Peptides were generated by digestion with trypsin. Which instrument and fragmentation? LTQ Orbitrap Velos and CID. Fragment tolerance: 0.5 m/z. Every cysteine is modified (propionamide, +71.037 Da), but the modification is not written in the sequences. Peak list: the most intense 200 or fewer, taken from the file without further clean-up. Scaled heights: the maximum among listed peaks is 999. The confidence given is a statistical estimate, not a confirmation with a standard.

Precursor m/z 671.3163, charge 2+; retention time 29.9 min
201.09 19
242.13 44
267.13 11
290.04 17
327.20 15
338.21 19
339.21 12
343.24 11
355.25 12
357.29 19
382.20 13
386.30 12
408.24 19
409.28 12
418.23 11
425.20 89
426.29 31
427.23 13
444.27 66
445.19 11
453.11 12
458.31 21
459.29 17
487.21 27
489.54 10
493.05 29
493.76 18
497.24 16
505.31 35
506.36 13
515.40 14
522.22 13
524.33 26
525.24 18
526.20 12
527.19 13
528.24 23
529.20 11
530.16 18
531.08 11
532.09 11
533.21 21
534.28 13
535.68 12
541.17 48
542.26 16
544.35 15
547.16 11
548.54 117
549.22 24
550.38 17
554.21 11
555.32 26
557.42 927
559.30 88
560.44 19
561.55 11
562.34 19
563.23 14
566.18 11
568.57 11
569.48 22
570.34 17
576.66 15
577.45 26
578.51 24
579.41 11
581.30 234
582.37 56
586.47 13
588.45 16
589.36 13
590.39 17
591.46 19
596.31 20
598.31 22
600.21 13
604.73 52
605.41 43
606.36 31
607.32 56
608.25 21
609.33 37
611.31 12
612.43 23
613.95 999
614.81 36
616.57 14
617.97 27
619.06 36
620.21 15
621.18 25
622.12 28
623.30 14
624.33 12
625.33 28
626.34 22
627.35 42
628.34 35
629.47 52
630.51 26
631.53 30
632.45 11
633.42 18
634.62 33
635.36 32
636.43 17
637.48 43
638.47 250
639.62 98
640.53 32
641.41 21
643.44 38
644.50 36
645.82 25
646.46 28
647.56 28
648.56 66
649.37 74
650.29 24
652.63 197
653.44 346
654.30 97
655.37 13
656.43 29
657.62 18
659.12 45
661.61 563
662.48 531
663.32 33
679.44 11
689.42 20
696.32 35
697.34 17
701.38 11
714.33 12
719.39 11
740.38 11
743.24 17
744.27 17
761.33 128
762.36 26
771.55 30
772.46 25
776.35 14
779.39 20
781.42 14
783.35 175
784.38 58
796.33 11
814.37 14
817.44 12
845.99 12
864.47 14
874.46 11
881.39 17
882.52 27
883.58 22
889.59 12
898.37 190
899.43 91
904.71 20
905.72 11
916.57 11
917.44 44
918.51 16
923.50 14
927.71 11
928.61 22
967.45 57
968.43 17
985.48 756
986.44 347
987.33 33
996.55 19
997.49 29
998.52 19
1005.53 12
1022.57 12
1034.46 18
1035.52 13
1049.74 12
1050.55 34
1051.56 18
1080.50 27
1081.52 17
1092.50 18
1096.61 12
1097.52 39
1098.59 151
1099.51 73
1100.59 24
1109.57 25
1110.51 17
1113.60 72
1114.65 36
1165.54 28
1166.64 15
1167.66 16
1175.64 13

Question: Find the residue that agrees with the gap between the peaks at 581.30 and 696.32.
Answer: It works out to 115.02, which fits aspartate (D) (residue mass 115.03).

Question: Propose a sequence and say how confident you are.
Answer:
1. DIKSDSDGVSYR (99%)

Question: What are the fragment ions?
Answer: y3 (425.20), b4 (444.27), b4 13C (445.19), y4 (524.33), b5-H2O (541.17), y10-H2O^2+ (548.54), y10^2+ (557.42), b5 (559.30), b5 13C (560.44), y5 (581.30), y5 13C (582.37), y11^2+ (613.95), y6 (696.32), y6 13C (697.34), b7 (761.33), b7 13C (762.36), y7 (783.35), y7 13C (784.38), y8 (898.37), b9 (917.44), b9 13C (918.51), y9-H2O (967.45), y9-H2O 13C (968.43), y9 (985.48), y9 13C (986.44), y10 (1113.60), y10 13C (1114.65)

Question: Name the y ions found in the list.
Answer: y3, y4, y5, y6, y7, y8, y9, y10 and y11.